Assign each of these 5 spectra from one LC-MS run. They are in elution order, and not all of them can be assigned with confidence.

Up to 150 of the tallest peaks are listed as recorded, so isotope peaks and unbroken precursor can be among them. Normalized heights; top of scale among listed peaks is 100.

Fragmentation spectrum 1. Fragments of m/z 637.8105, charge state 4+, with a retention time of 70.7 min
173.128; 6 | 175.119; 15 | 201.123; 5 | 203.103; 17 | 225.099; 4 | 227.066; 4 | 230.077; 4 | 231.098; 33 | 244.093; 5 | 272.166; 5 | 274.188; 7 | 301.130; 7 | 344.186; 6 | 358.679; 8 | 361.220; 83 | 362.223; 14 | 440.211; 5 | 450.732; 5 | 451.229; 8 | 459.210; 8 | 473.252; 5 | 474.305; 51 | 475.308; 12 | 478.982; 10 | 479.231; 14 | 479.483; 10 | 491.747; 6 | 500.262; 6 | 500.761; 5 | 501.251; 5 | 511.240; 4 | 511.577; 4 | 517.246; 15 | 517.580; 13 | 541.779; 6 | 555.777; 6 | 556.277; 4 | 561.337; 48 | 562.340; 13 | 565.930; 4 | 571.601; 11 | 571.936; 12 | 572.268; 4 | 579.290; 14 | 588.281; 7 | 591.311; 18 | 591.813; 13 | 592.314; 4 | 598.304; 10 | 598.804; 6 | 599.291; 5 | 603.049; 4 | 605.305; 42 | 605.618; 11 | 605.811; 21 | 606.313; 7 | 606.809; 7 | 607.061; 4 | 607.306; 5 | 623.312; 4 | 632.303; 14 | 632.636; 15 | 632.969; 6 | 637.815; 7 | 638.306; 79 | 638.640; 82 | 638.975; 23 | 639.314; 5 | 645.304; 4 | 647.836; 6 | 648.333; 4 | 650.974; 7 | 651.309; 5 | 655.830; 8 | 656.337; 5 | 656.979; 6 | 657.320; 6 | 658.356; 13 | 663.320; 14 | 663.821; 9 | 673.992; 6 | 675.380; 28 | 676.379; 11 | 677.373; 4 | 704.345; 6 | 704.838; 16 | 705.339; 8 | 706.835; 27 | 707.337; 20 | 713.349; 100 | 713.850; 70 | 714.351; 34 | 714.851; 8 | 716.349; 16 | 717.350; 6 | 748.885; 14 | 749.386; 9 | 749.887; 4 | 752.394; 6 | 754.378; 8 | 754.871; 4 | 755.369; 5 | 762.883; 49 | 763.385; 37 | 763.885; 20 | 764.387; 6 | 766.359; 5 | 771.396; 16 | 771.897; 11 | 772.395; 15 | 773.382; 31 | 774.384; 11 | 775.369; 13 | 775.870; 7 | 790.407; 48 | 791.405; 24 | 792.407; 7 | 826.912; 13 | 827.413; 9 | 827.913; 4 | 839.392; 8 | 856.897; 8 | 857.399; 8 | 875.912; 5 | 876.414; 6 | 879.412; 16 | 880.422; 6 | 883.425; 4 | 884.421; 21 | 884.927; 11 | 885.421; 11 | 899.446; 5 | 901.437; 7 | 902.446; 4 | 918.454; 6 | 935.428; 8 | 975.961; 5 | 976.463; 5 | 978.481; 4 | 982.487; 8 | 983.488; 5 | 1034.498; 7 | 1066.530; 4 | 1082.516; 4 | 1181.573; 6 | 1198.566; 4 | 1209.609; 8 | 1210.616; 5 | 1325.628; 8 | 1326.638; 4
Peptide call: TEIDK(+58.01)PSQMQVTDVQDNSISVR [0.60]
Measured neutral mass: 2547.213 Da
Explained peaks: 175.119: y1, 203.103: a2, 231.098: b2, 272.166: y5-18^2, 274.188: y2, 344.186: b3, 361.220: y3, 362.223: y3 isotope, 450.732: y8-18^2, 459.210: b4, 474.305: y4, 475.308: y4 isotope, 479.231: b8^2, 500.262: y9-18^2, 500.761: y9-18^2 isotope, 561.337: y5, 562.340: y5 isotope, 637.815: prec^4, 645.304: b5, 658.356: y6-17, 675.380: y6, 676.379: y6 isotope, 766.359: b13^2, 773.382: y20^3, 790.407: y7, 791.405: y7 isotope, 792.407: y7 2nd isotope, 901.437: y8-17, 902.446: y8-17 isotope

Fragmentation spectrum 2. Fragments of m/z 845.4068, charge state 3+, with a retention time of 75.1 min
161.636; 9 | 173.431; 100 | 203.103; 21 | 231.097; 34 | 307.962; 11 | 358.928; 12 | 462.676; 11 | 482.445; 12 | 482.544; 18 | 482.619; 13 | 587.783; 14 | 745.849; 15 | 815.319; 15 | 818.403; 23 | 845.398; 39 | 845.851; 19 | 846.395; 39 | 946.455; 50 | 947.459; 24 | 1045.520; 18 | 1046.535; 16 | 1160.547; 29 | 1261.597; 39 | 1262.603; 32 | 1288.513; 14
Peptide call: TEIDKPSQM(+15.99)QVTDVQDNS(+27.99)ISVR [0.15] or TEIDKPSQM(+15.99)QVTDVQDNSIS(+27.99)VR [0.15]
The peaks do not settle the modification site.
Measured neutral mass: 2533.199 Da
Explained peaks under the best match: 203.103: a2, 231.097: b2, 587.783: b10^2, 818.403: y7, 845.398: prec^3, 946.455: y8, 947.459: y8 isotope, 1045.520: y9, 1160.547: y10, 1261.597: y11, 1262.603: y11 isotope

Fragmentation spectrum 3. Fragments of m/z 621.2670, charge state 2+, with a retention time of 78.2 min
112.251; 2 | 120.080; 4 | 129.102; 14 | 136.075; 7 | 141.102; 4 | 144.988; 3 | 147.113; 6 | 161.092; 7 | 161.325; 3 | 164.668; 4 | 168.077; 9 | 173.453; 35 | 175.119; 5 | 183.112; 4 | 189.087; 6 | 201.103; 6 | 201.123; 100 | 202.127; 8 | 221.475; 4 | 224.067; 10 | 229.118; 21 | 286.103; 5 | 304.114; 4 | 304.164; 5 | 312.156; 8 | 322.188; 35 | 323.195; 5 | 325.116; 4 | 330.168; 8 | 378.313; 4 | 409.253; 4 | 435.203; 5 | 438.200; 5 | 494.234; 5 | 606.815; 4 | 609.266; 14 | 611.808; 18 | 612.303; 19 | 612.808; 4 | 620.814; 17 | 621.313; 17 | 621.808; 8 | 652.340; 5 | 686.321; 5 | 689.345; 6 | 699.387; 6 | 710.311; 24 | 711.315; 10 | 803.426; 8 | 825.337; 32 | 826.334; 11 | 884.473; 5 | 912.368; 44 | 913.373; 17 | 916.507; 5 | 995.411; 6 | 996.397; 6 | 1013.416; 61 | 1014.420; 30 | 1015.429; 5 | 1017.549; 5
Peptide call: DITSDTS(+27.99)GDFR [0.90]
Mods: formylation on S7
Elemental formula: C50H76N14O23
Precursor mass error: -1.1 ppm
From protein: Annexin A1 (Anxa1, P10107)
Organism: Mus musculus
Measured neutral mass: 1240.519 Da
Residues whose order the peaks leave open: D1-I2, G8-D9
Explained peaks: 120.080: immonium F, 161.092: int(TS-28), 175.119: y1, 189.087: int(TS), 201.123: a2, 202.127: a2 isotope, 229.118: b2, 286.103: int(TSD-18), 304.114: int(TSD), 312.156: b3-18, 322.188: y2, 330.168: b3, 494.234: y4, 609.266: y5, 710.311: y6, 711.315: y6 isotope, 825.337: y7, 826.334: y7 isotope, 912.368: y8, 913.373: y8 isotope, 995.411: y9-18, 996.397: y9-17, 1013.416: y9, 1014.420: y9 isotope, 1015.429: y9 2nd isotope

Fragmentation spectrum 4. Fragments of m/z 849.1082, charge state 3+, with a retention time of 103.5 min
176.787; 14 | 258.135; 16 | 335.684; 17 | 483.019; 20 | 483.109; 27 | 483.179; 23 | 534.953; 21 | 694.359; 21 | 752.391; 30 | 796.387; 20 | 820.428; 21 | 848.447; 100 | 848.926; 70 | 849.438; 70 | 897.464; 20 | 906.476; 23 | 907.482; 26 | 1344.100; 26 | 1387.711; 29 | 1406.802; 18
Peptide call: DGVGRPGLPGPPGPPGPVIYVSSEDK as its M+1 isotope [0.50]
Measured neutral mass: 2544.303 Da (M+1 peak)
Explained peaks: 694.359: y13^2, 752.391: b8, 906.476: b10, 907.482: b10 isotope, 1387.711: y13

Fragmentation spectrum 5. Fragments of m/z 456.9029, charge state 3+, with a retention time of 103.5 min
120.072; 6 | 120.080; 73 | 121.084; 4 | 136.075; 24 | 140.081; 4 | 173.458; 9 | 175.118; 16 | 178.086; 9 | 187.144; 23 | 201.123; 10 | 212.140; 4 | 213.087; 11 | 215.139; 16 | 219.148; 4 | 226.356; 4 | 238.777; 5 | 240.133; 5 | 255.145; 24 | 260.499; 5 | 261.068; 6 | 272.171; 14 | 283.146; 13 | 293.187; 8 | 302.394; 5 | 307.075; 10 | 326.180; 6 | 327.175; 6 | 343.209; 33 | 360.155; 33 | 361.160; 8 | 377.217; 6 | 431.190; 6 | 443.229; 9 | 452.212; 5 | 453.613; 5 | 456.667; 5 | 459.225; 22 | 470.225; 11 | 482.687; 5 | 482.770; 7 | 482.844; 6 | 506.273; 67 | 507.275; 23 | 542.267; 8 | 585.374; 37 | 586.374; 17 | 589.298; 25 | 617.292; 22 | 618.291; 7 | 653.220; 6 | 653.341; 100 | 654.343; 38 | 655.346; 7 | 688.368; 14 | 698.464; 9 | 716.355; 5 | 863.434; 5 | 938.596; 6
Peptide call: K(+58.01)APDFVFYAPR [0.75]
Measured neutral mass: 1367.687 Da
Explained peaks: 120.080: immonium F, 121.084: immonium F isotope, 136.075: immonium Y, 175.118: y1, 213.087: int(PD), 240.133: b2-18, 255.145: y2-17, 272.171: y2, 326.180: y3-17, 327.175: y5^2, 343.209: y3, 360.155: int(PDF), 361.160: int(PDF) isotope, 431.190: int(APDF), 452.212: b4-18, 459.225: int(PDFV), 470.225: b4, 506.273: y4, 507.275: y4 isotope, 589.298: a5, 617.292: b5, 618.291: b5 isotope, 653.341: y5, 654.343: y5 isotope, 655.346: y5 2nd isotope, 688.368: a6, 716.355: b6, 863.434: b7

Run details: Sample source (organism): Mus musculus. Peptides were generated by digestion with trypsin. Instrument | Orbitrap Fusion.